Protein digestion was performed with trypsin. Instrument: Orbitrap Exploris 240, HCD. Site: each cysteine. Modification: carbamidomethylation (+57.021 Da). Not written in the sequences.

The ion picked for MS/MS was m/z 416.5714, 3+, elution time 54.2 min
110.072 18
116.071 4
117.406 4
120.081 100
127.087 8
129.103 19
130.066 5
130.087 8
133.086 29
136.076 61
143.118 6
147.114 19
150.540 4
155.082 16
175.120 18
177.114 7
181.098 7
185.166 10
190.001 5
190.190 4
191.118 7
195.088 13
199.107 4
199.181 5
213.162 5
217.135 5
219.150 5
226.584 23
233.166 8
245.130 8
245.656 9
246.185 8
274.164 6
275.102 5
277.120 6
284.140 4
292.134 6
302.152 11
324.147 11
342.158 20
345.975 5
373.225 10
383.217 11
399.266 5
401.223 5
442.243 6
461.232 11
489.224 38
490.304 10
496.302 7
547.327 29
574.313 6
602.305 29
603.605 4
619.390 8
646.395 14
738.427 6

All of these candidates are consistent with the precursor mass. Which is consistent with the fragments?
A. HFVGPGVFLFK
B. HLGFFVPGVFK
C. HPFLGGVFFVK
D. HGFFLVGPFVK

HGFFLVGPFVK (D). How many b and y ions does each candidate match? 1 for A, 5 for B, 2 for C and 11 for D.

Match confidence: 99%
Fragment assignments: 110.072 is imm(H) | 120.081 is imm(F) | 127.087 is internal GP-CO | 129.103 is y1-H2O | 130.087 is y1-NH3 | 147.114 is y1 | 155.082 is internal GP | 185.166 is internal LV-CO | 195.088 is b2 | 213.162 is internal LV | 217.135 is internal PF-CO | 245.130 is internal PF | 245.656 is y4++ | 246.185 is y2 | 274.164 is y5++ | 302.152 is internal GPF | 324.147 is b3-H2O | 342.158 is b3 | 401.223 is internal VGPF | 461.232 is a4 | 489.224 is b4 | 490.304 is y4 | 547.327 is y5 | 574.313 is a5 | 602.305 is b5 | 646.395 is y6